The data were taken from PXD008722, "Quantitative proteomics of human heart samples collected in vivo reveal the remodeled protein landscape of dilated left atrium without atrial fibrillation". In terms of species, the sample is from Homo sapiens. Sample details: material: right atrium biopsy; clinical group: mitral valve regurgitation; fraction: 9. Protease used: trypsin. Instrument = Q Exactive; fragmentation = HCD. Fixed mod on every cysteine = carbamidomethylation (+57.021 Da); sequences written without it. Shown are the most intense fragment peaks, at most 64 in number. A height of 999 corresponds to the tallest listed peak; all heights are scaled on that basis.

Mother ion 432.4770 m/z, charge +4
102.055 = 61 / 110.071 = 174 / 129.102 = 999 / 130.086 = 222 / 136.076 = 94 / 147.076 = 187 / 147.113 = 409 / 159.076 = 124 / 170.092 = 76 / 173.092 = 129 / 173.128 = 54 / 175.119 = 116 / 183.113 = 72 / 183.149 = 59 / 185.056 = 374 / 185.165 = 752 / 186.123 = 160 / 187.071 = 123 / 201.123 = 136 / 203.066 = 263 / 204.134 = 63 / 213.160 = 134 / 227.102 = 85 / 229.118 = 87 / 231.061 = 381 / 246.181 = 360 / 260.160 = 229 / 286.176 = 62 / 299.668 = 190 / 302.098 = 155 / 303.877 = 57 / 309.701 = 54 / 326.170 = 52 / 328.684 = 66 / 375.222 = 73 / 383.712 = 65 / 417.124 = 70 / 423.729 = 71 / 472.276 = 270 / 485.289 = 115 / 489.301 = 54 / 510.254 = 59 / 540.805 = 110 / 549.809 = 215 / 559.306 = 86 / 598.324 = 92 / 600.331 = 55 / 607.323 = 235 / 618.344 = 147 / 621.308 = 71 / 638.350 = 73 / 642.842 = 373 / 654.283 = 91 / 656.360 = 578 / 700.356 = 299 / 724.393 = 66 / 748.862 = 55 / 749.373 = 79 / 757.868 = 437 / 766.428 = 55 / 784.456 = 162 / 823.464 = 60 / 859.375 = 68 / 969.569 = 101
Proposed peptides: {"VIDDADEGKKPSPEVK": "high"}
Mods: none | Molecular formula: C74H123N19O28 | Precursor error: +0.2 ppm | Intensity explained: 74% | Cleavages seen: 13 of 15 | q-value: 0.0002 | From protein: Cardiomyopathy-associated protein 5 (CMYA5, Q8N3K9) | Protein positions: 2112-2127 | Precursor neutral mass: 1725.879 Da | Order not fixed by the main ion series: V1-I2, G8-K9
Marked peaks:
- immonium E, 102.055
- y1-H2O+, 129.102
- y1-NH3+, 130.086
- y1+, 147.113
- internal DA-CO, 159.076
- a2+, 185.165
- internal GK, 186.123
- internal DA, 187.071
- internal ID-CO, 201.123
- internal DD-CO, 203.066
- b2+, 213.160
- internal PE, 227.102
- internal ID, 229.118
- internal DD, 231.061
- y2+, 246.181
- internal DDA, 302.098
- internal PEV, 326.170
- y6++, 328.684
- y3+, 375.222
- internal DDAD, 417.124
- y4+, 472.276
- y9++, 485.289
- internal PSPEV, 510.254
- y10-H2O++, 540.805
- y10++, 549.809
- y5+, 559.306
- y11-H2O++, 598.324
- y11++, 607.323
- y6-H2O+, 638.350
- y12++, 642.842
- y6+, 656.360
- y13++, 700.356
- y14-H2O++, 748.862
- y14++, 757.868
- y7+, 784.456
- y9+, 969.569